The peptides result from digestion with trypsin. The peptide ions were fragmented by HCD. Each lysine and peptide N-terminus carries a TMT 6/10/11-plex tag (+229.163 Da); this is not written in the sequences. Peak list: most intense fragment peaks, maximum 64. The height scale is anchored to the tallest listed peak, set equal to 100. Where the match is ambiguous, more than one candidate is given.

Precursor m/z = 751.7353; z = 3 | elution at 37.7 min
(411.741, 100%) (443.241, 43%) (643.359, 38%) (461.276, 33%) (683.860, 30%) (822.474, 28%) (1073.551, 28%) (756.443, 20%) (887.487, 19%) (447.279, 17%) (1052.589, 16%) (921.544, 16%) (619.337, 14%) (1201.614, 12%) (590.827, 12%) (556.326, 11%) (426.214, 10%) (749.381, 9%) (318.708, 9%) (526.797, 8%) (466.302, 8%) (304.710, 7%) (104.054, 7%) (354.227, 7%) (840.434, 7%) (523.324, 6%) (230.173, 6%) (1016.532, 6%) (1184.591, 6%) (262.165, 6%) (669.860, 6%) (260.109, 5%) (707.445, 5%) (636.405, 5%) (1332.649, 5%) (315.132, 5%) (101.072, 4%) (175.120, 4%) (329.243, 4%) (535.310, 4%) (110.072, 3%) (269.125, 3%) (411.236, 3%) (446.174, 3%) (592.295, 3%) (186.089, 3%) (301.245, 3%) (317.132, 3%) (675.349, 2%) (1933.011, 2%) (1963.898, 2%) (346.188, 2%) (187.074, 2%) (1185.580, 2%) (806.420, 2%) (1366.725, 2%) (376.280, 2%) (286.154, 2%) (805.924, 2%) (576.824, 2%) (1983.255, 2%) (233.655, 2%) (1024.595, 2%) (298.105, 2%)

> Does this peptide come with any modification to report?
No, there is none to report.

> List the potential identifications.
1) VHGLADVMQGEMISLPGNR, 99%

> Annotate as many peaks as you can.
411.74 -> b(6)(2+), 443.24 -> y(4), 643.36 -> y(6), 461.28 -> b(7)(2+), 683.86 -> b(11)(2+), 822.47 -> b(6), 1073.55 -> y(10), 756.44 -> y(7), 887.49 -> y(8), 1052.59 -> b(8), 921.54 -> b(7), 619.34 -> b(10)(2+), 1201.61 -> y(11), 590.83 -> b(9)(2+), 556.33 -> y(5), 426.21 -> y(4)-17, 749.38 -> b(12)(2+), 318.71 -> b(4)(2+), 526.80 -> b(8)(2+), 466.30 -> b(2), 104.05 -> imm. M, 354.23 -> b(5)(2+), 840.43 -> b(14)-18(2+), 523.32 -> b(3), 230.17 -> intact tag, 1016.53 -> y(9), 1184.59 -> y(11)-17, 262.17 -> b(3)(2+), 260.11 -> internal MQ, 707.45 -> b(5), 636.41 -> b(4), 1332.65 -> y(12), 315.13 -> internal QGE, 101.07 -> imm. Q, 175.12 -> y(1), 329.24 -> b(1), 110.07 -> imm. H, 269.13 -> internal PGN, 446.17 -> internal MQGE, 186.09 -> internal QG, 301.25 -> a(1), 317.13 -> internal MQG, 675.35 -> b(11)-17(2+), 346.19 -> y(3), 187.07 -> internal AD, 806.42 -> b(13)(2+)+i, 805.92 -> b(13)(2+), 233.66 -> b(2)(2+), 1024.60 -> a(8)